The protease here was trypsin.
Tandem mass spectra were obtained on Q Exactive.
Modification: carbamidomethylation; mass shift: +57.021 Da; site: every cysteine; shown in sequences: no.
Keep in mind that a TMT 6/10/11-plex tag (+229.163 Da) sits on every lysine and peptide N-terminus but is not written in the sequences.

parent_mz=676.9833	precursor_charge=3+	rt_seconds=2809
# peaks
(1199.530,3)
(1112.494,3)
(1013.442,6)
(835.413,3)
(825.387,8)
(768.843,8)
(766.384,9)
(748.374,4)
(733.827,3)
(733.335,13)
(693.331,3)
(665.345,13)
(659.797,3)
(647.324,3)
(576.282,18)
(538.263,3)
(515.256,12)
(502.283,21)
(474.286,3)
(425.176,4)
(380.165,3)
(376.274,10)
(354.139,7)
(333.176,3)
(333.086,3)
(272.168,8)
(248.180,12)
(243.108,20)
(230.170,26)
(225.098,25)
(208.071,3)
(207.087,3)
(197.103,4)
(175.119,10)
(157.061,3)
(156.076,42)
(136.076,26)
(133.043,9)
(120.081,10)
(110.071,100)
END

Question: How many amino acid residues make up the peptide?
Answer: It has 16 residues.

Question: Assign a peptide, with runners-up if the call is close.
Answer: GNTYTCSVSHEALHSH, probability 99%

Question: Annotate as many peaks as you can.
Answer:
* 156.08 = y1
* 243.11 = y2
* 380.17 = y3
* 693.33 = y6
* 502.28 = b3
* 665.35 = b4
* 766.38 = b5
* 1013.44 = b7
* 733.34 = b11++
* 768.84 = b12++
* 825.39 = b13++
* 225.10 = y2-H2O
* 647.32 = b4-H2O
* 748.37 = b5-H2O
* 659.80 = b10-H2O++
* 474.29 = a3
* 354.14 = internal-SHE
* 425.18 = internal-SHEA
* 110.07 = imm(H)
* 133.04 = imm(C(cam))
* 136.08 = imm(Y)
* 230.17 = cleaved tag

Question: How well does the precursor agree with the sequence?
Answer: -2.0 ppm, based on a calculated m/z of 676.9847.

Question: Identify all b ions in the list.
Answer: b3, b4, b5, b7, b11, b12 and b13.

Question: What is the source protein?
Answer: Ig-like domain-containing protein (A0ABI7Y1N6), residues 358 to 373; it is shared, with other genes numbering 20.